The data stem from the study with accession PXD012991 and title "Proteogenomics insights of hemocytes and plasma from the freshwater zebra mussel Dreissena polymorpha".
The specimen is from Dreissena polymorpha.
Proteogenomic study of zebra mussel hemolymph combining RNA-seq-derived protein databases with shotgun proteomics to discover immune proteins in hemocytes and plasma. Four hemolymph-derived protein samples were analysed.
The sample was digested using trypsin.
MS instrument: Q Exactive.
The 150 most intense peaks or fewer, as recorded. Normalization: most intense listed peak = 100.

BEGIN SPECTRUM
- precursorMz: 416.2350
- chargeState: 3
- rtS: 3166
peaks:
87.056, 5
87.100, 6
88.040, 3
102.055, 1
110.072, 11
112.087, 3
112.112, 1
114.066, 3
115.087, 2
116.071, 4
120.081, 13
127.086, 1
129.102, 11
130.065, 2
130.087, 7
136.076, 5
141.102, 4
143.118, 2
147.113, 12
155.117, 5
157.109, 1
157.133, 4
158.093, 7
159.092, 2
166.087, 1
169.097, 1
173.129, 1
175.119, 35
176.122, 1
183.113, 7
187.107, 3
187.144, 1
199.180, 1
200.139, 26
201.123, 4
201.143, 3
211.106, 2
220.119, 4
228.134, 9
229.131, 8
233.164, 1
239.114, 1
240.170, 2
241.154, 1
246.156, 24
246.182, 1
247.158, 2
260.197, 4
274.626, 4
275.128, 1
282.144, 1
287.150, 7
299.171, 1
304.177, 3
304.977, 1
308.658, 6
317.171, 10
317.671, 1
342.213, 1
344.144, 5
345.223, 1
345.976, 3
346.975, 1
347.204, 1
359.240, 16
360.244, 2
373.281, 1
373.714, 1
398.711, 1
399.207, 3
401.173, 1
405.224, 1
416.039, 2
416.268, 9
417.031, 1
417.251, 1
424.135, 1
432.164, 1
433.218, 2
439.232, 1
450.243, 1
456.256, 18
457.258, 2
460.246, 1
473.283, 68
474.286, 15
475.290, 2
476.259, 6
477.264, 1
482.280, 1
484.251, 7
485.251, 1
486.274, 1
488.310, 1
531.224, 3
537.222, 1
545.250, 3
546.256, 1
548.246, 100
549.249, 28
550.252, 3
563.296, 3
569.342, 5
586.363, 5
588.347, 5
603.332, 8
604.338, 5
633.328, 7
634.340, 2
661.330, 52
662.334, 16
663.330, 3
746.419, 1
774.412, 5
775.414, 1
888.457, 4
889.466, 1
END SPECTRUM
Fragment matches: 175.119 [y1+], 246.156 [y2+], 359.240 [y3+], 473.283 [y4+], 586.363 [y5+], 304.177 [b2+], 433.218 [b3+], 548.246 [b4+], 274.626 [b4++], 661.330 [b5+], 774.412 [b6+], 888.457 [b7+], 157.109 [y1-H2O+], 158.093 [y1-NH3+], 229.131 [y2-NH3+], 342.213 [y3-NH3+], 456.256 [y4-NH3+], 569.342 [y5-NH3+], 287.150 [b2-NH3+], 531.224 [b4-NH3+], 405.224 [a3+], 746.419 [a6+], 200.139 [int IN-CO], 228.134 [int IN], 299.171 [int NIA], 87.056 [N immonium], 88.040 [D immonium], 102.055 [E immonium], 112.087 [R-NH3 immonium], 120.081 [F immonium], 176.122 [y1+ isotope], 201.143 [int IN-CO isotope], 247.158 [y2+ isotope], 275.128 [b4++ isotope], 360.244 [y3+ isotope], 457.258 [y4-NH3+ isotope], 474.286 [y4+ isotope], 475.290 [y4+ 2nd isotope], 549.249 [b4+ isotope], 550.252 [b4+ 2nd isotope], 662.334 [b5+ isotope], 775.414 [b6+ isotope], 889.466 [b7+ isotope]
Sequence: FREDLINIAR
Conf.: 99%
Modified residues: none | Formula: C55H91N17O16 | Calculated mass: 1245.6830 Da | Error: +0.2 ppm | Explained intensity: 69% | Cleavages seen: 8 of 9 | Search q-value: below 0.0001 | Taxon: Dreissena polymorpha | Neutral mass: 1245.683 Da